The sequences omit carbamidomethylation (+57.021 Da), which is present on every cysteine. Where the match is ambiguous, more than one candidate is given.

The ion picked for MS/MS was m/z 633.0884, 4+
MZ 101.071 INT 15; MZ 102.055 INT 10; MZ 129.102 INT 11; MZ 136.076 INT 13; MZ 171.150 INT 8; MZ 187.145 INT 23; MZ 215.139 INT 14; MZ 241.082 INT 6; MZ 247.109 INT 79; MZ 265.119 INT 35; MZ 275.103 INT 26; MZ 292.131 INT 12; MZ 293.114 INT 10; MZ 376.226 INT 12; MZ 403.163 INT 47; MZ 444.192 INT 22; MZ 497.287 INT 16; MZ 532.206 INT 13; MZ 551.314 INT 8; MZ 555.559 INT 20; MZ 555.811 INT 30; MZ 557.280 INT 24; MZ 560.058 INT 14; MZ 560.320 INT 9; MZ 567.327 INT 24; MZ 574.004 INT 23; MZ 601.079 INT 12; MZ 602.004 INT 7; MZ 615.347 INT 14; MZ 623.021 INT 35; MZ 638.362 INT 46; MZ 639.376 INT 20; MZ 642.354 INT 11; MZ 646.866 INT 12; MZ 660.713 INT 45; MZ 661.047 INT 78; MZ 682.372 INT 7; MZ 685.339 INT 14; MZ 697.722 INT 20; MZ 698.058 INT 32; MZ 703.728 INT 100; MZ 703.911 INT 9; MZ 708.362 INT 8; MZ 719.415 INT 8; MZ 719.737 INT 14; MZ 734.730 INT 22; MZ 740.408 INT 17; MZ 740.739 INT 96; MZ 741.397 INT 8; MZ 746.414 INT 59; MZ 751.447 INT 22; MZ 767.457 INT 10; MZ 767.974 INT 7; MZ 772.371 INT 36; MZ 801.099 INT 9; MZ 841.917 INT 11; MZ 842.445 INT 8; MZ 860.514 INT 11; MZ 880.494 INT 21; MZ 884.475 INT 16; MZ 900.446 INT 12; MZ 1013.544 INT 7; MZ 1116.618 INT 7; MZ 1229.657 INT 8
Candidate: EYQELM[Oxidation]SVKLALDIEIATYRK (high, 99%)
Theoretical neutral mass: 2528.3196 Da; Backbone bonds with an ion: 12 of 20; Precursor neutral mass: 2528.324 Da; Residues the ladder does not order: E1-Y2, S7-V8, K9-L10, A11-D13, T18-K21
Peak assignments:
MZ 101.071 INT 15 <Q immonium>; MZ 102.055 INT 10 <a1>; MZ 129.102 INT 11 <y1-H2O>; MZ 136.076 INT 13 <Y immonium>; MZ 171.150 INT 8 <n/a>; MZ 187.145 INT 23 <n/a>; MZ 215.139 INT 14 <n/a>; MZ 241.082 INT 6 <n/a>; MZ 247.109 INT 79 <n/a>; MZ 265.119 INT 35 <a2>; MZ 275.103 INT 26 <b2-H2O>; MZ 292.131 INT 12 <internal YQ>; MZ 293.114 INT 10 <b2>; MZ 376.226 INT 12 <y6++>; MZ 403.163 INT 47 <b3-H2O>; MZ 444.192 INT 22 <n/a>; MZ 497.287 INT 16 <y8++>; MZ 532.206 INT 13 <b4-H2O>; MZ 551.314 INT 8 <n/a>; MZ 555.559 INT 20 <n/a>; MZ 555.811 INT 30 <n/a>; MZ 557.280 INT 24 <n/a>; MZ 560.058 INT 14 <y19++++>; MZ 560.320 INT 9 <n/a>; MZ 567.327 INT 24 <y4>; MZ 574.004 INT 23 <y15+++>; MZ 601.079 INT 12 <n/a>; MZ 602.004 INT 7 <n/a>; MZ 615.347 INT 14 <n/a>; MZ 623.021 INT 35 <y16+++>; MZ 638.362 INT 46 <y5>; MZ 639.376 INT 20 <n/a>; MZ 642.354 INT 11 <n/a>; MZ 646.866 INT 12 <y11++>; MZ 660.713 INT 45 <y17+++>; MZ 661.047 INT 78 <y17+++ isotope>; MZ 682.372 INT 7 <n/a>; MZ 685.339 INT 14 <n/a>; MZ 697.722 INT 20 <n/a>; MZ 698.058 INT 32 <n/a>; MZ 703.728 INT 100 <y18+++>; MZ 703.911 INT 9 <n/a>; MZ 708.362 INT 8 <n/a>; MZ 719.415 INT 8 <n/a>; MZ 719.737 INT 14 <n/a>; MZ 734.730 INT 22 <n/a>; MZ 740.408 INT 17 <n/a>; MZ 740.739 INT 96 <n/a>; MZ 741.397 INT 8 <n/a>; MZ 746.414 INT 59 <y19+++>; MZ 751.447 INT 22 <y6>; MZ 767.457 INT 10 <y13++>; MZ 767.974 INT 7 <n/a>; MZ 772.371 INT 36 <n/a>; MZ 801.099 INT 9 <n/a>; MZ 841.917 INT 11 <n/a>; MZ 842.445 INT 8 <n/a>; MZ 860.514 INT 11 <y15++>; MZ 880.494 INT 21 <y7>; MZ 884.475 INT 16 <n/a>; MZ 900.446 INT 12 <n/a>; MZ 1013.544 INT 7 <n/a>; MZ 1116.618 INT 7 <n/a>; MZ 1229.657 INT 8 <n/a>

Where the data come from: The sample is from Homo sapiens. Peptides were produced with trypsin as the protease. Frag. method: HCD.